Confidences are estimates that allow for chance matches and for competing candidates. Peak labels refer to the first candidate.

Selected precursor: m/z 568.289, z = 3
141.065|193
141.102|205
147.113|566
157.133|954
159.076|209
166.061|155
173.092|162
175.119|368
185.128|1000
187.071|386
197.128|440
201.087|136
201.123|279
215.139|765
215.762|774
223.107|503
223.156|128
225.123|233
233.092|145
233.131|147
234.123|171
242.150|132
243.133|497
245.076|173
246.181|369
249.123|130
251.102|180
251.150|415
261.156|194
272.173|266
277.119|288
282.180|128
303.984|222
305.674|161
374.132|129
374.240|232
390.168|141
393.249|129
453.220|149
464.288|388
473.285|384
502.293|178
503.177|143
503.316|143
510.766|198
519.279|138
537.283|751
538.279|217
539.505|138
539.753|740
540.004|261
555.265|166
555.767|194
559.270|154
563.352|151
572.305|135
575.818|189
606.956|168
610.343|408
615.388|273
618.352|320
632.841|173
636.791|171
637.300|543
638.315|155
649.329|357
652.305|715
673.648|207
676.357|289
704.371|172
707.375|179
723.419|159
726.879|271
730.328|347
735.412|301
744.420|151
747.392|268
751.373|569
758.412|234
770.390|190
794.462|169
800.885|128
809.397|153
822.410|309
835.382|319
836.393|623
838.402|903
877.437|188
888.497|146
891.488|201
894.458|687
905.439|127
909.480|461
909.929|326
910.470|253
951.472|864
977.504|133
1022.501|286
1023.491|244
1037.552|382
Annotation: 175.119: y1, 223.107: a2, 233.092: b2-18, 251.102: b2, 305.674: y5^2+, 473.285: y4, 510.766: y9-17^2+, 519.279: y9^2+, 575.818: y10^2+, 610.343: y5, 632.841: y11^2+, 676.357: y12^2+, 723.419: y6, 726.879: y13^2+, 770.390: y14^2+, 794.462: y7, 891.488: y8-18, 909.480: y8, 1037.552: y9
Peptide matches:
1. YSTSNIQDALHGQLR: near certain
PTMs: none | Calculated mass: 1701.8434 Da | Cleavages seen: 12 of 14 | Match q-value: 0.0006 | Source protein: PDZ and LIM domain protein 3 (PDLIM3, Q3SYZ8) | Location: 150-164 | Species: Bos taurus | Measured neutral mass: 1701.845 Da | Stretches of unproven order: G12-L14

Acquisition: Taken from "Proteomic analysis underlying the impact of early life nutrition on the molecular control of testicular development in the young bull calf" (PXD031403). Taxonomy: Bos taurus. Recorded for this sample: material: testes parenchyma. enzyme=trypsin. Instrument: Q Exactive, HCD.